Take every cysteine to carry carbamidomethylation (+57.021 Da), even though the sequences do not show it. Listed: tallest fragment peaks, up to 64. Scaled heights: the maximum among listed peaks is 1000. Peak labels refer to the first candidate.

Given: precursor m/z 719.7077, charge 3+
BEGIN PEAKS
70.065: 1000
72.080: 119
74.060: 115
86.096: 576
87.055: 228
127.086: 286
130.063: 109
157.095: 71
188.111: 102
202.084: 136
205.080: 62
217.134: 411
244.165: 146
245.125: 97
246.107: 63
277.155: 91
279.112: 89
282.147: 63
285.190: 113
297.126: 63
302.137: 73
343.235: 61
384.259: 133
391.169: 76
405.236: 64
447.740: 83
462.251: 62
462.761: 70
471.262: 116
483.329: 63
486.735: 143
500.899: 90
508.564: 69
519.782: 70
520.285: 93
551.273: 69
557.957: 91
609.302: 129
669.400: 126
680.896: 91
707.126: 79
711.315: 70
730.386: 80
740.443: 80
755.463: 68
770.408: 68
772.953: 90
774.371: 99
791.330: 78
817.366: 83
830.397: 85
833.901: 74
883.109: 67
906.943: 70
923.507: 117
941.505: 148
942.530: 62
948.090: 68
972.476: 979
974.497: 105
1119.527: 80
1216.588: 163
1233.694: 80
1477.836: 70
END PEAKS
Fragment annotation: 70.065 [imm. P] | 72.080 [imm. V] | 74.060 [imm. T] | 86.096 [imm. L/I] | 87.055 [imm. N] | 157.095 [b1+] | 245.125 [int(PF)] | 285.190 [b2+] | 384.259 [b3+] | 405.236 [b7-H2O++] | 462.251 [b8-H2O++] | 471.262 [b8++] | 483.329 [b4+] | 486.735 [y8++] | 519.782 [b9++] | 551.273 [y9-H2O++] | 669.400 [b5+] | 740.443 [b6+] | 774.371 [y6+] | 923.507 [b8-H2O+] | 941.505 [b8+] | 972.476 [y8+] | 1119.527 [y9+] | 1216.588 [y10+]
Rank 1: (+43.01)-IKVVWASNPFPTTSFTYR
Chance of being right: 0.75
Could also be: IK(+43.01)VVWASNPFPTTSFTYR (confidence 0.05)
The peaks do not settle the modification site.

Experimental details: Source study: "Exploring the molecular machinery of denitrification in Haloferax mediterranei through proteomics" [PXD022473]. Sample origin: Haloferax mediterranei ATCC 33500. The study characterises the membrane proteome of the haloarchaeon Haloferax mediterranei grown anaerobically with nitrate (denitrifying conditions). Membranes were solubilised with Triton X-100 into micelles, which were enriched for denitrification enzymes by two anion-exchange chromatography steps, and the crude extract and eluates were analysed by LC-MS/MS. Recorded for this sample: strain: R-4 (ATCC 33500); material: membrane fraction (detergent micelles); genotype: wild type; treatment: anaerobic with 50 mM nitrate (denitrifying); time: 6 days anaerobic incubation; medium: 20% salt water with 0.5% yeast extract; extract: Triton X-100 solubilised membrane proteins; method: reversed-phase peptide LC, positive ESI QTOF, Auto MS/MS. Proteins were subjected to digestion with trypsin. These are CID spectra.